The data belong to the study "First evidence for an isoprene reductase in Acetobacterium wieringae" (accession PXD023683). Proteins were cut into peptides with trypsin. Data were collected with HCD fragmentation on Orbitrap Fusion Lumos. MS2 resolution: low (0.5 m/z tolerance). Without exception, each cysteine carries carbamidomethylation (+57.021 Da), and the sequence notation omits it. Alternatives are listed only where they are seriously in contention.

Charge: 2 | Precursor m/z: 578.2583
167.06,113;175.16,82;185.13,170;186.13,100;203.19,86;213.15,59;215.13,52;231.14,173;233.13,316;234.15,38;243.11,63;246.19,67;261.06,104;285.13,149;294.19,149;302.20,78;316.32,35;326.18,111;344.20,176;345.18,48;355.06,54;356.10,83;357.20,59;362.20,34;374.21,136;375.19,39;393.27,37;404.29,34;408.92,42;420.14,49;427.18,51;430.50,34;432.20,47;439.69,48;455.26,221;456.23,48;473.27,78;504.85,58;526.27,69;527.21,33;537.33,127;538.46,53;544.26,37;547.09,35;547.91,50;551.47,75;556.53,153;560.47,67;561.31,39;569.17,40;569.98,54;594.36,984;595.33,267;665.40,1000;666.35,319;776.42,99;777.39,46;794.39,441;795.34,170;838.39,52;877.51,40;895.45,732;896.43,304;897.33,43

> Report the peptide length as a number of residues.
Residues: 10.

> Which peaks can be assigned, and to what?
* 175.16 = y1+
* 233.13 = a2+
* 243.11 = b2-H2O+
* 246.19 = y2+
* 261.06 = b2+
* 344.20 = b3-H2O+
* 362.20 = b3+
* 374.21 = y3+
* 375.19 = y3+ isotope
* 473.27 = b4-H2O+
* 537.33 = y4+
* 538.46 = y4+ isotope
* 544.26 = b5-H2O+
* 594.36 = y5+
* 595.33 = y5+ isotope
* 665.40 = y6+
* 666.35 = y6+ isotope
* 776.42 = y7-H2O+
* 794.39 = y7+
* 795.34 = y7+ isotope
* 877.51 = y8-H2O+
* 895.45 = y8+
* 896.43 = y8+ isotope

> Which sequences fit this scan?
EMTEAGYQAR
Assignment confidence: very high, 99%

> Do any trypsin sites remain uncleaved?
Zero.

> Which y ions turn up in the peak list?
y1, y2, y3, y4, y5, y6, y7 and y8.

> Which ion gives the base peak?
m/z 665.40 is due to y6+, that is, the last 6 residues (AGYQAR), charge 1+.

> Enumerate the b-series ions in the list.
b2 and b3.